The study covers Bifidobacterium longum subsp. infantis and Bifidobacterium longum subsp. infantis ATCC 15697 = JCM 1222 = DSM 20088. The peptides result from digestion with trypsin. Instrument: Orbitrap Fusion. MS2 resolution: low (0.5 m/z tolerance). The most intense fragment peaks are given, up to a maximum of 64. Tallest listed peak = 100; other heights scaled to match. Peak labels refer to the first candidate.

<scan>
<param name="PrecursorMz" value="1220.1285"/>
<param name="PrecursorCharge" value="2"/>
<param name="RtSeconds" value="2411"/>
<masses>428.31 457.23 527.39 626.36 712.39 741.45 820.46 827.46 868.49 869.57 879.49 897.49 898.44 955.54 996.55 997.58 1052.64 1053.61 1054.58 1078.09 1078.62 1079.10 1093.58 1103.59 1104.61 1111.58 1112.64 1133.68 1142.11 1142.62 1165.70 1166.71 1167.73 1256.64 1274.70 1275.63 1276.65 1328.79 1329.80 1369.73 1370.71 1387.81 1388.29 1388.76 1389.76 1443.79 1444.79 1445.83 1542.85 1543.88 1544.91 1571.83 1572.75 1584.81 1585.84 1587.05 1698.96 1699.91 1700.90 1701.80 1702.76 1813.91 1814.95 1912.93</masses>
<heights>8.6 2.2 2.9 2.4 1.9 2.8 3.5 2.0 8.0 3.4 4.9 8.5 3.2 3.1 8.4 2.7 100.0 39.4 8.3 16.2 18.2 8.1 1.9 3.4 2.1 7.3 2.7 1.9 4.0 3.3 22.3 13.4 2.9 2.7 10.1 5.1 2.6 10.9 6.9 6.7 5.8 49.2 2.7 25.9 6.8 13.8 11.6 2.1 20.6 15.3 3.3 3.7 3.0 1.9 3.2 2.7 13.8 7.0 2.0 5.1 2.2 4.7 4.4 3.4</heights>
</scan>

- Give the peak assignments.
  {"y4+": 428.31, "y5+": 527.39, "b6+": 626.36, "b7+": 741.45, "y8+": 868.49, "b9-H2O+": 879.49, "b9+": 897.49, "b9+ iso1": 898.44, "y9+": 955.54, "b10+": 996.55, "b10+ iso1": 997.58, "y10+": 1052.64, "y10+ iso1": 1053.61, "y20++": 1078.09, "b11-H2O+": 1093.58, "b11+": 1111.58, "b11+ iso1": 1112.64, "y21++": 1142.11, "y11+": 1165.70, "y11+ iso1": 1166.71, "b12-H2O+": 1256.64, "b12+": 1274.70, "b12+ iso1": 1275.63, "y12+": 1328.79, "y12+ iso1": 1329.80, "b13-H2O+": 1369.73, "b13+": 1387.81, "y13+": 1443.79, "y13+ iso1": 1444.79, "y14+": 1542.85, "y14+ iso1": 1543.88, "b15+": 1571.83, "b15+ iso1": 1572.75, "y16+": 1698.96, "y16+ iso1": 1699.91, "y17+": 1813.91, "y17+ iso1": 1814.95, "b18+": 1912.93}

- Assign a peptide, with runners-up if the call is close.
  1) GVQPMLDGVVDYLPSPEDVPAIK (99%)

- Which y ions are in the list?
  y4, y5, y8, y9, y10, y11, y12, y13, y14, y16, y17, y20 and y21.

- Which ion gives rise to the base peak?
  The signal at m/z 1052.64 is annotated y10+: the last 10 residues (PSPEDVPAIK), charge 1+.

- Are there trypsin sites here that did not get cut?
  No missed cleavages.

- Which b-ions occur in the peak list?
  b6, b7, b9, b10, b11, b12, b13, b15 and b18.